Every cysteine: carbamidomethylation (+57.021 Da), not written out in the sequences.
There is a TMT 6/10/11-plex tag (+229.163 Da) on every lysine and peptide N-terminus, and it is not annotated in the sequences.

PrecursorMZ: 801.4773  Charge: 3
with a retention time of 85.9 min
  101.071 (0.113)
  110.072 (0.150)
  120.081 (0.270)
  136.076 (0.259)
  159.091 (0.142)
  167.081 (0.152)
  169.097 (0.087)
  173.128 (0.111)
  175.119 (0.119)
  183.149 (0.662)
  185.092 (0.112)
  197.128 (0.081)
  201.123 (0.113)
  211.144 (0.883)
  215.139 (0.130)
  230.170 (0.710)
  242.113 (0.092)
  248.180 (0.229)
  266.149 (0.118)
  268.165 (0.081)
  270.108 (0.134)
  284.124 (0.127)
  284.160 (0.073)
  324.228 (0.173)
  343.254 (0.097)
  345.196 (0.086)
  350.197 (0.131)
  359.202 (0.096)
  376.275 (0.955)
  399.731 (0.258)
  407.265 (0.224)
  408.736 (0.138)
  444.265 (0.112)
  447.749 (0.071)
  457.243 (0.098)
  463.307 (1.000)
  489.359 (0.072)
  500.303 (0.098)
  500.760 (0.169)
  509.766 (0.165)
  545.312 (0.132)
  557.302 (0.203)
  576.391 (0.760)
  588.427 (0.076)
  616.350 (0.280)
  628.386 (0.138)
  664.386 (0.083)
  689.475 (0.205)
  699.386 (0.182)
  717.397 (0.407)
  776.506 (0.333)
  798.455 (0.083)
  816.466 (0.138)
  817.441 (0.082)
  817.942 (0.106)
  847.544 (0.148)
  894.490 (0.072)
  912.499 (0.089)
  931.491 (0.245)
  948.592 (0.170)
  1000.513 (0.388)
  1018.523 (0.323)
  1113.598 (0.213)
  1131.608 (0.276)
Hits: {"DVTATVDSLPLITASILSK": "99%"}
Intensity explained: 66% | Bonds covered: 16 of 18 | Source protein: Thymidine phosphorylase (TYMP, P19971) | Neutral mass: 2401.410 Da | Order not fixed by the main ion series: P10-I12
Fragment assignments: y(1) (376.275), y(2) (463.307), y(3) (576.391), y(4) (689.475), y(5) (776.506), y(6) (847.544), y(7) (948.592), b(1) (345.196), b(2) (444.265), b(3) (545.312), b(4) (616.350), b(5) (717.397), b(6) (816.466), b(7) (931.491), b(8) (1018.523), b(9) (1131.608), b(5)-H2O (699.386), b(6)-H2O (798.455), b(8)-H2O (1000.513), b(9)-H2O (1113.598), internal VT-CO (173.128), internal LP-CO (183.149), internal IT-H2O (197.128), internal VT (201.123), internal LP (211.144), internal IT (215.139), internal LPL (324.228), whole tag (230.170)

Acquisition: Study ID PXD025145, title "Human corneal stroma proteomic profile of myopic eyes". Source organism: Homo sapiens. Recorded for this sample: run type: fraction series; material: corneal stroma tissue (surgical lenticule); clinical group: myopia; tmt channels: low myopia (3 pools) and high myopia (3 pools); fraction: fraction 14. Protease used: trypsin. Recorded with HCD fragmentation (instrument: Q Exactive).